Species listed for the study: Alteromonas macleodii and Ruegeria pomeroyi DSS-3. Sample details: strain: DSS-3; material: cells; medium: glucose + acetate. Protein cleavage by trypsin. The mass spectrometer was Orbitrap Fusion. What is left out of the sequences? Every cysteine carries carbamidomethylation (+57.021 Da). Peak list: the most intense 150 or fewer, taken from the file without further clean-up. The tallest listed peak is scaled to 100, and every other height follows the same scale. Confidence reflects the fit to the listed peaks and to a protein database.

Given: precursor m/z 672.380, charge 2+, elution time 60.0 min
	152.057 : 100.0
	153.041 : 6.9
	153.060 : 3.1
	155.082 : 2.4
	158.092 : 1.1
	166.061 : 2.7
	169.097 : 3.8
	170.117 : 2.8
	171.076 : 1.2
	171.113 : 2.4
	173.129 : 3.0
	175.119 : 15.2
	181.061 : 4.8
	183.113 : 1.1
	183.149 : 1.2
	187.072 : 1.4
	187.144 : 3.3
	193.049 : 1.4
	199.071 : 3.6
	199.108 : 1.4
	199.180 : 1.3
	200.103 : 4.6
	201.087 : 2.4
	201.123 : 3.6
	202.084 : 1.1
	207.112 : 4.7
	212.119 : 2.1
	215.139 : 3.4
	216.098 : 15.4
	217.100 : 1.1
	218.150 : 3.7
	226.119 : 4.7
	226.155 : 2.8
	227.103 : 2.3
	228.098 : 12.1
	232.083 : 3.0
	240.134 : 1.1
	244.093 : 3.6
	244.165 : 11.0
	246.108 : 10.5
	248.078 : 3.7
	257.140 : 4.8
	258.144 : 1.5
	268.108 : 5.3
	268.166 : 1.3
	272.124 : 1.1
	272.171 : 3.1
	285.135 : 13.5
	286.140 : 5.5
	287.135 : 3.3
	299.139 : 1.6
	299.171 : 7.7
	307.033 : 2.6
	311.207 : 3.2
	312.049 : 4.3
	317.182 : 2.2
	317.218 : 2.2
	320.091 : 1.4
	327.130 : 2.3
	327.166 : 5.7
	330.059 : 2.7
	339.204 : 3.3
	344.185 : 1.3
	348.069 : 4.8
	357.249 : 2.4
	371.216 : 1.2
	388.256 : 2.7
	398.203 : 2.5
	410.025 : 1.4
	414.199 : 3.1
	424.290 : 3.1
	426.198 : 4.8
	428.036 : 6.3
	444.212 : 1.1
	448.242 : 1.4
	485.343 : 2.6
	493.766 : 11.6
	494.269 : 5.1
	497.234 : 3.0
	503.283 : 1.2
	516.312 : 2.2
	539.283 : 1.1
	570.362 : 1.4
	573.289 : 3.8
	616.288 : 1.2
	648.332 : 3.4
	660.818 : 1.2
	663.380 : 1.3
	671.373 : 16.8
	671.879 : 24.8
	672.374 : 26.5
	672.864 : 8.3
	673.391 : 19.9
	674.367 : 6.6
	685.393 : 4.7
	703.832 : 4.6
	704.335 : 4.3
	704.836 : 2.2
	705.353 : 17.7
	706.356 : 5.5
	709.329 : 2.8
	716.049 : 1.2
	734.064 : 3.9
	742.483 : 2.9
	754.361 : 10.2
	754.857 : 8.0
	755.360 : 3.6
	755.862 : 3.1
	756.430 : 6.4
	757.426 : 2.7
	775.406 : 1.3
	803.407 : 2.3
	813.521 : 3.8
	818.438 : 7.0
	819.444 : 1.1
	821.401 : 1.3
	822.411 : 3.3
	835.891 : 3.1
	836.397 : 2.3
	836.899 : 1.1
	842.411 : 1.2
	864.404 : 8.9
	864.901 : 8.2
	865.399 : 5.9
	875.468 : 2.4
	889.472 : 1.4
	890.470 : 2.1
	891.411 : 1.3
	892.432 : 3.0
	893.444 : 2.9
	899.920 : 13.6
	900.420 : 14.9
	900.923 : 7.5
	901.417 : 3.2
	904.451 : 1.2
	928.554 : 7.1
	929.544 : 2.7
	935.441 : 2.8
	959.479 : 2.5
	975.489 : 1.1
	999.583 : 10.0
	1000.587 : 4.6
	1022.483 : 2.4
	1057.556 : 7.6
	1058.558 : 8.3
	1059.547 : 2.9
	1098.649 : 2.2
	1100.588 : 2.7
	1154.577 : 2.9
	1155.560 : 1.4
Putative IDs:
1) SGTVADAASVKLPK [highly likely]
Modified residues: none
Formula: C58H102N16O20
Calculated mass: 1342.7456 Da
Bonds covered: 8 of 13
Measured neutral mass: 1342.745 Da
Order not fixed by the main ion series: S1-T3, A8-V10, P13-K14
Assignments:
- y2+, 244.165
- y3+, 357.249
- y4+, 485.343
- y7+, 742.483
- y8+, 813.521
- y9+, 928.554
- y10+, 999.583
- y11+, 1098.649
- b3+, 246.108
- b12+, 1100.588
- y2-H2O+, 226.155
- b3-H2O+, 228.098
- b4-H2O+, 327.166
- b5-H2O+, 398.203
- p-H2O++, 663.380
- y10+ iso1, 1000.587